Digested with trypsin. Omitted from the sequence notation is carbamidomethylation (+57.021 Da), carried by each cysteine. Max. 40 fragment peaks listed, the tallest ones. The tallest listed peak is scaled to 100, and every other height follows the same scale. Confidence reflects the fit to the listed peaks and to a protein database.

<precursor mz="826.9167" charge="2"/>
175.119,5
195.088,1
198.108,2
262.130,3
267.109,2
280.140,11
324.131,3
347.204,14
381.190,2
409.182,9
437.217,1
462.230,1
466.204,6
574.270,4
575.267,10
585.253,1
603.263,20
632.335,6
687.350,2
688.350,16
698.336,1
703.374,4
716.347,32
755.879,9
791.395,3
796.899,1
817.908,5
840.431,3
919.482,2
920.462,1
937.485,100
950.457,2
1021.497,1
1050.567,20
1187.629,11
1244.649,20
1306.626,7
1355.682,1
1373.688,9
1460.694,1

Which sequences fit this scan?
AAHEGHLPHAGLDATR
ID confidence: 99%

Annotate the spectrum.
937.485 [y9] | 716.347 [b7] | 1050.567 [y10] | 1244.649 [y12] | 603.263 [b6] | 688.350 [a7] | 347.204 [y3] | 1187.629 [y11] | 280.140 [b3] | 575.267 [a6] | 755.879 [y14 2+] | 409.182 [b4] | 1373.688 [y13] | 1306.626 [b13] | 632.335 [y6] | 466.204 [b5] | 817.908 [p-H2O 2+] | 175.119 [y1] | 703.374 [y7] | 840.431 [y8] | 262.130 [b3-H2O] | 324.131 [internal HEG] | 791.395 [y15 2+] | 267.109 [internal HE] | 687.350 [y13 2+] | 950.457 [b9] | 381.190 [a4] | 919.482 [y9-H2O] | 437.217 [internal EGHL] | 920.462 [y9-NH3] | 1460.694 [b15-H2O] | 585.253 [b6-H2O] | 698.336 [b7-H2O] | 462.230 [y4] | 1021.497 [b10] | 1355.682 [y13-H2O] | 195.088 [internal GH]

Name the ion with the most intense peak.
m/z 937.485 is identified as y9, representing the last 9 residues (PHAGLDATR), charge 1+.

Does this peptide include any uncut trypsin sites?
Missed sites: 0.